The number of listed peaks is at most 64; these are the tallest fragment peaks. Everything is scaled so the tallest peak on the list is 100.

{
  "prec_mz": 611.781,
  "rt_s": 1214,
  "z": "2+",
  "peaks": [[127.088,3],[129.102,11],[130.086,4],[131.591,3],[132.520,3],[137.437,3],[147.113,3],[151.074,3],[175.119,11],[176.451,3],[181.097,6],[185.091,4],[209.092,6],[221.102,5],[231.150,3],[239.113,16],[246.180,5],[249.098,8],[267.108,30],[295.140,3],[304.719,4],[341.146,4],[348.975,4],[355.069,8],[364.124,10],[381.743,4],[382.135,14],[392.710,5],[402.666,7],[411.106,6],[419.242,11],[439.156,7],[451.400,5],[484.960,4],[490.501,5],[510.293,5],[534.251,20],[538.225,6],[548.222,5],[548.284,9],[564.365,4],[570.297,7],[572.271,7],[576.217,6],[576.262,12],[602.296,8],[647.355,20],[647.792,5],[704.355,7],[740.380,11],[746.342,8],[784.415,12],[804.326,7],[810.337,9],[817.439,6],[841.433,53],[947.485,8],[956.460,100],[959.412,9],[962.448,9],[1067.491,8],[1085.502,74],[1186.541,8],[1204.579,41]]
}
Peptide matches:
1. HEDGHVEMLR | 99%
PTMs: none; Molecular formula: C50H79N17O17S; Cleavages seen: 8 of 9; Protein's organism: Staphylococcus aureus; Order taken from the database: M8-L9
Assigned peaks: {"956.460": "y8+", "1085.502": "y9+", "841.433": "y7+", "267.108": "b2+", "534.251": "y9-H2O++", "647.355": "y5+", "239.113": "a2+", "382.135": "b3+", "784.415": "y6+", "419.242": "y3+", "175.119": "y1+", "364.124": "b3-H2O+", "548.284": "y4+", "249.098": "b2-H2O+", "1067.491": "y9-H2O+", "439.156": "b4+", "804.326": "b7+", "402.666": "b7++", "576.217": "b5+", "392.710": "y6++", "548.222": "a5+"}

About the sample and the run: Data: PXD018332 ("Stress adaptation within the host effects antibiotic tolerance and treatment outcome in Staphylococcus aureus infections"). The sample was sourced from Staphylococcus aureus. Recorded for this sample: extract: insoluble protein fraction, trypsin digest. Digestion of the proteins employed trypsin. The mass spectrometer was Q Exactive.